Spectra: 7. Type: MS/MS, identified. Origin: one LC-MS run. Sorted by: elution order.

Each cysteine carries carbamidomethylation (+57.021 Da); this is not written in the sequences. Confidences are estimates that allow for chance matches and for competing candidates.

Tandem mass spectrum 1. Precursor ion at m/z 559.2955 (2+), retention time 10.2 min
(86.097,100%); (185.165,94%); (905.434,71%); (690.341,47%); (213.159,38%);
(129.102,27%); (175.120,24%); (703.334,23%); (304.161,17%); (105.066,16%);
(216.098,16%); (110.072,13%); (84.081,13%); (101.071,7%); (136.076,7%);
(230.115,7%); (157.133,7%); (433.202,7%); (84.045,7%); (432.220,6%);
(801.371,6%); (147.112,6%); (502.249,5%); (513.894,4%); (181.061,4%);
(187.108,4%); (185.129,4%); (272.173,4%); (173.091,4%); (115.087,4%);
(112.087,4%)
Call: LVSQGTVEER - secure, 99%
Theoretical neutral mass: 1116.5775 Da
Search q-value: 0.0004
Measured neutral mass: 1116.576 Da
What each peak is:
175.120 → y1
304.161 → y2
433.202 → y3
690.341 → y6
905.434 → y8
213.159 → b2
801.371 → y7-NH3
185.165 → a2
187.108 → internal VS
216.098 → internal SQ
84.045 → immonium E-H2O
86.097 → immonium L/I
101.071 → immonium Q
112.087 → immonium R-NH3

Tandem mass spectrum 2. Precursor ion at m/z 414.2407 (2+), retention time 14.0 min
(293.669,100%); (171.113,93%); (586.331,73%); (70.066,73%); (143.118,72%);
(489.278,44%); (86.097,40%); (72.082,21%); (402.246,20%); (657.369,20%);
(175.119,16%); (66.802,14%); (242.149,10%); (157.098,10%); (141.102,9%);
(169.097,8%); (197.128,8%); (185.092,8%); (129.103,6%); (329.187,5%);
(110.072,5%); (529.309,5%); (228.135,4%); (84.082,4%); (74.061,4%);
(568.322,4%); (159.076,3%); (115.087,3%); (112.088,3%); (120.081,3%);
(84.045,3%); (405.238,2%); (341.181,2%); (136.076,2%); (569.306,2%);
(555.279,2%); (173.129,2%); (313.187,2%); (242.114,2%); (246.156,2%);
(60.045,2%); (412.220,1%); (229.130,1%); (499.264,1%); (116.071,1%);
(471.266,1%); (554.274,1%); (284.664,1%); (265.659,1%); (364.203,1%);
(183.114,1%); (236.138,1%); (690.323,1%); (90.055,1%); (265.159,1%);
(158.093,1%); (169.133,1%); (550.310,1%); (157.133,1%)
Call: GLAPSGVAR - secure, 99%
Theoretical neutral mass: 826.4661 Da
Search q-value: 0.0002
Measured neutral mass: 826.467 Da
What each peak is:
175.119 → y1
246.156 → y2
402.246 → y4
489.278 → y5
586.331 → y6
293.669 → y6++
657.369 → y7
329.187 → y7++
171.113 → b2
242.149 → b3
158.093 → y1-NH3
229.130 → y2-NH3
471.266 → y5-H2O
236.138 → y5-H2O++
568.322 → y6-H2O
569.306 → y6-NH3
284.664 → y6-H2O++
143.118 → a2
405.238 → precursor-H2O++
129.103 → internal GV-CO
141.102 → internal AP-CO
157.098 → internal GV
169.097 → internal AP
185.092 → internal PS
228.135 → internal GVA
242.114 → internal PSG
341.181 → internal PSGV
412.220 → internal PSGVA
60.045 → immonium S
70.066 → immonium P
72.082 → immonium V
86.097 → immonium L/I
112.088 → immonium R-NH3

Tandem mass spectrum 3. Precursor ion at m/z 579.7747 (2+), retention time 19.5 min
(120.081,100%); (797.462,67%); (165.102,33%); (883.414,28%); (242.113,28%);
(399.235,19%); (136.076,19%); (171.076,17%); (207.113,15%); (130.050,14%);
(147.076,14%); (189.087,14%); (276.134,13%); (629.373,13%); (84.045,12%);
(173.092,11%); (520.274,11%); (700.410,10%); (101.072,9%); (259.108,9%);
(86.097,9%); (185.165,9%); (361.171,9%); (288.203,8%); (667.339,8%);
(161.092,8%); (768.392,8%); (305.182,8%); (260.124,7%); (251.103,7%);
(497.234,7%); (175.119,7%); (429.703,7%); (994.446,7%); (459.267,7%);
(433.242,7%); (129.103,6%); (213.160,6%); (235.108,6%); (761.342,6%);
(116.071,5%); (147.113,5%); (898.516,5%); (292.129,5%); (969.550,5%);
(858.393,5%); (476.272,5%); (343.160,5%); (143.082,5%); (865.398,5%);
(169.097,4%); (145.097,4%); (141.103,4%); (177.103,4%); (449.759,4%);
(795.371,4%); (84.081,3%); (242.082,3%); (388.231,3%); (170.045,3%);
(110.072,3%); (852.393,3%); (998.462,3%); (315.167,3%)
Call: FQDTFSGAGTK - secure, 99%
Theoretical neutral mass: 1157.5353 Da
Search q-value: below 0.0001
Measured neutral mass: 1157.535 Da
What each peak is:
147.113 → y1
305.182 → y3
433.242 → y5
520.274 → y6
667.339 → y7
768.392 → y8
883.414 → y9
276.134 → b2
129.103 → y1-H2O
865.398 → y9-H2O
497.234 → y10-H2O++
259.108 → b2-NH3
292.129 → internal FSG
84.045 → immonium Q-NH3
84.081 → immonium K-NH3
101.072 → immonium Q
120.081 → immonium F

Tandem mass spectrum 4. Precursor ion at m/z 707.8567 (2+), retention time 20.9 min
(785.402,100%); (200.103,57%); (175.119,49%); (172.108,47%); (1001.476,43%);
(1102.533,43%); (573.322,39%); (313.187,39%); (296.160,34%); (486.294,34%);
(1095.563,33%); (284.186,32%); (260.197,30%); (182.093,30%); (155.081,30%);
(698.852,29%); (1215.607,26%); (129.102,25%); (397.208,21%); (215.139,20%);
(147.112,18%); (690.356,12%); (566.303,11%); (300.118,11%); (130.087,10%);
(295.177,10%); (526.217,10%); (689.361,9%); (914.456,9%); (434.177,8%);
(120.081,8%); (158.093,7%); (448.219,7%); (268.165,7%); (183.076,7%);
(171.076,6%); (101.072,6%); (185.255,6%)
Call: QALTSEPDSPEIK - secure, 99%
Theoretical neutral mass: 1413.6987 Da
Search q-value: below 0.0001
Measured neutral mass: 1413.699 Da
What each peak is:
147.112 → y1
260.197 → y2
486.294 → y4
573.322 → y5
785.402 → y7
914.456 → y8
1001.476 → y9
1102.533 → y10
1215.607 → y11
200.103 → b2
313.187 → b3
129.102 → y1-H2O
130.087 → y1-NH3
182.093 → b2-H2O
183.076 → b2-NH3
295.177 → b3-H2O
296.160 → b3-NH3
397.208 → b4-NH3
101.072 → a1
172.108 → a2
698.852 → precursor-H2O++
215.139 → internal LT
300.118 → internal PDS
526.217 → internal PDSPE

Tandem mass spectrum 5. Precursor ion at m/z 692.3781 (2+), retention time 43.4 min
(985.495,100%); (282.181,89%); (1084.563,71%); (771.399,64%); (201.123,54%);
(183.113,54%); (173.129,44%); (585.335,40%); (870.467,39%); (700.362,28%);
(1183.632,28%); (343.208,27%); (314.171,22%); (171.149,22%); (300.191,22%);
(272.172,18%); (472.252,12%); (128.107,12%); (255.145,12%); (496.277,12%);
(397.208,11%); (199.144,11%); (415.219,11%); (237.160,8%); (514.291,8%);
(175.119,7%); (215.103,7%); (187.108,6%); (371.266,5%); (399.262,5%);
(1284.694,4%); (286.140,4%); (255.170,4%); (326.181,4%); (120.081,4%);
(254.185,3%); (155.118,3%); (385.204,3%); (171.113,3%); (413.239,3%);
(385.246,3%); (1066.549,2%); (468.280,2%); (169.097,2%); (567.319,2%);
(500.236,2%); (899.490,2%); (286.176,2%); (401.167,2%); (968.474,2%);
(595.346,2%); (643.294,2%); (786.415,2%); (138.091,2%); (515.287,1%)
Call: VTVVDVADLEAPR - secure, 99%
Theoretical neutral mass: 1382.7405 Da
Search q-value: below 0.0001
Measured neutral mass: 1382.742 Da
What each peak is:
175.119 → y1
272.172 → y2
343.208 → y3
472.252 → y4
585.335 → y5
700.362 → y6
771.399 → y7
870.467 → y8
985.495 → y9
1084.563 → y10
1183.632 → y11
201.123 → b2
300.191 → b3
399.262 → b4
514.291 → b5
255.145 → y2-NH3
326.181 → y3-NH3
567.319 → y5-H2O
968.474 → y9-NH3
1066.549 → y10-H2O
183.113 → b2-H2O
282.181 → b3-H2O
496.277 → b5-H2O
595.346 → b6-H2O
173.129 → a2
371.266 → a4
169.097 → internal AP
171.113 → internal VA
171.149 → internal VV-CO
187.108 → internal VD-CO
199.144 → internal VV
215.103 → internal VD
286.140 → internal DVA
314.171 → internal VVD
401.167 → internal DVAD
413.239 → internal VVDV
415.219 → internal TVVD

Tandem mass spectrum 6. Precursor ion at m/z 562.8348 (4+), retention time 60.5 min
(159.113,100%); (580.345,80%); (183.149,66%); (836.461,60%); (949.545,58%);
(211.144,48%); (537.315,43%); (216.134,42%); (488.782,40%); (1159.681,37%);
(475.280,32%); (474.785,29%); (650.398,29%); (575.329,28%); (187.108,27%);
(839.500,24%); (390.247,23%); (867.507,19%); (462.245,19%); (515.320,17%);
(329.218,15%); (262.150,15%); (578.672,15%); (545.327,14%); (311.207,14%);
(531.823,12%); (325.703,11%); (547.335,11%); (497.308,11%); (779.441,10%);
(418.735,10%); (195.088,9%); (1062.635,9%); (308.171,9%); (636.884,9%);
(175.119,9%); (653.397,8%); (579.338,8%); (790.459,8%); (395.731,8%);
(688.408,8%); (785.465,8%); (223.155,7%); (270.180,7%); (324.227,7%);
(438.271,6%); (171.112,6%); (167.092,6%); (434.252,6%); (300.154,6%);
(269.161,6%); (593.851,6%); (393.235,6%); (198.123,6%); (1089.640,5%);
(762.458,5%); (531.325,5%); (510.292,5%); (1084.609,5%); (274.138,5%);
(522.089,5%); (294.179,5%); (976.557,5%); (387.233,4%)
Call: SVSKLPGLGHIPIIGELFKSR - secure, 99%
Theoretical neutral mass: 2247.3103 Da
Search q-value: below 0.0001
Measured neutral mass: 2247.310 Da
What each peak is:
175.119 → y1
262.150 → y2
390.247 → y3
537.315 → y4
269.161 → y4++
650.398 → y5
325.703 → y5++
779.441 → y6
836.461 → y7
418.735 → y7++
949.545 → y8
475.280 → y8++
1062.635 → y9
531.823 → y9++
1159.681 → y10
580.345 → y10++
387.233 → y10+++
636.884 → y11++
867.507 → y16++
578.672 → y16+++
187.108 → b2
274.138 → b3
515.320 → b5
839.500 → b9
976.557 → b10
488.782 → b10++
1089.640 → b11
545.327 → b11++
593.851 → b12++
497.308 → b5-H2O
159.113 → a2
167.092 → internal GH-CO
171.112 → internal GL
183.149 → internal LP-CO
195.088 → internal GH
198.123 → internal SK-H2O
211.144 → internal LP
216.134 → internal SK
300.154 → internal IGE
308.171 → internal LGH
311.207 → internal SKL-H2O
324.227 → internal IPI
329.218 → internal SKL
462.245 → internal PGLGH
510.292 → internal PIIGE
575.329 → internal PGLGHI

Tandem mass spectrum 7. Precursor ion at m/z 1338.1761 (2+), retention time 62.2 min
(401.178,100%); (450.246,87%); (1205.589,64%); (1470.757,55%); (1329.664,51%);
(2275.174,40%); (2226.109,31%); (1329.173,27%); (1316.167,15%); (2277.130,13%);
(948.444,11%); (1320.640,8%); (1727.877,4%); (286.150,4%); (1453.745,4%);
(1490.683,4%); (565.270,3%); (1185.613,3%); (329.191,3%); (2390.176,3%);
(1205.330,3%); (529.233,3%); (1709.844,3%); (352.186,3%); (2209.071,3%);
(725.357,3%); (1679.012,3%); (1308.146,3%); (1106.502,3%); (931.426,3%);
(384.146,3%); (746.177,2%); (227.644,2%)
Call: REDGAPVFLSLGLDVGTPGGTADAFGR - probable, 90%
Theoretical neutral mass: 2674.3351 Da
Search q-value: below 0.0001
Measured neutral mass: 2674.338 Da
What each peak is:
450.246 → y4
565.270 → y5
948.444 → y10
1106.502 → y12
1205.589 → y13
1320.640 → y14
2275.174 → y24
2390.176 → y25
286.150 → b2
401.178 → b3
529.233 → b5
725.357 → b7
1185.613 → b11
1470.757 → b14
1727.877 → b17
2226.109 → b23
931.426 → y10-NH3
384.146 → b3-NH3
1453.745 → b14-NH3
2209.071 → b23-NH3
1329.173 → precursor-H2O++
1329.664 → precursor-NH3++

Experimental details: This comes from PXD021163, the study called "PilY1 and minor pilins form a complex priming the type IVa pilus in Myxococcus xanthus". The sample derives from Myxococcus xanthus DK 1622. Experimental condition: strain: DK1622 derivative. Enzyme: trypsin. The experiment used Q Exactive as its mass spectrometer.